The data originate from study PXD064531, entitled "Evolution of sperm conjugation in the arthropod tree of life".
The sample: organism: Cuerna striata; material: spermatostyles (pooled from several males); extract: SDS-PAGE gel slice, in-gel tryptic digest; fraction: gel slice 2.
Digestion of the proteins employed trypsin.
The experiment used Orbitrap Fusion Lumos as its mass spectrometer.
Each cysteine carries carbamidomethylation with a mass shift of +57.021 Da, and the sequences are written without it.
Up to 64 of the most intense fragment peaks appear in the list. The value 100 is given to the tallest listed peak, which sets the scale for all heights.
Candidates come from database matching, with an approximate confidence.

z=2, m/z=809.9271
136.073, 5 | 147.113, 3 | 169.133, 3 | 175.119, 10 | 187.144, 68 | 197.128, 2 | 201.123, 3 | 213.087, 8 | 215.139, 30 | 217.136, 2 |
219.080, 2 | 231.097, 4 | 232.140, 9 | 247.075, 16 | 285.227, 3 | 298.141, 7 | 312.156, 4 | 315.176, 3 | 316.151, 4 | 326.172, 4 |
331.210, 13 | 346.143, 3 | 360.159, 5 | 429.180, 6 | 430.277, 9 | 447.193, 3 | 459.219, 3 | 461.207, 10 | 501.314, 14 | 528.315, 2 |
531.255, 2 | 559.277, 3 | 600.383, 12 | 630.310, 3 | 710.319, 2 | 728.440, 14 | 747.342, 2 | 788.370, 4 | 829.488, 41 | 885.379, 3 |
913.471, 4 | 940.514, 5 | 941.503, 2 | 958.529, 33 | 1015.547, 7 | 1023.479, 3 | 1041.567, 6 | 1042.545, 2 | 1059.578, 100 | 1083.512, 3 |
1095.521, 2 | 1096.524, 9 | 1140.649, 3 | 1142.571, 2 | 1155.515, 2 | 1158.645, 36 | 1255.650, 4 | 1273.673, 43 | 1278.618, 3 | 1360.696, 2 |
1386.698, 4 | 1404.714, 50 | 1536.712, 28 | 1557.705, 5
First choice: TIMDVTETQVAVVGR
Certainty: 0.99
Modifications: none
Precursor error: +0.0 ppm
Intensity explained: 81%
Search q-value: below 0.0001
Measured neutral mass: 1617.840 Da
Stretches of unproven order: T1-I2
Ions assigned: 175.119: y1; 232.140: y2; 331.210: y3; 430.277: y4; 501.314: y5; 600.383: y6; 728.440: y7; 829.488: y8; 958.529: y9; 1059.578: y10; 1158.645: y11; 1273.673: y12; 1404.714: y13; 215.139: b2; 461.207: b4; 940.514: y9-H2O; 941.503: y9-NH3; 1041.567: y10-H2O; 1042.545: y10-NH3; 1386.698: y13-H2O; 197.128: b2-H2O; 187.144: a2; 201.123: int. VT; 213.087: int. TE-H2O; 219.080: int. MD-CO; 231.097: int. TE; 247.075: int. MD; 298.141: int. DVT-H2O; 316.151: int. DVT; 346.143: int. MDV; 360.159: int. IMD; 447.193: int. MDVT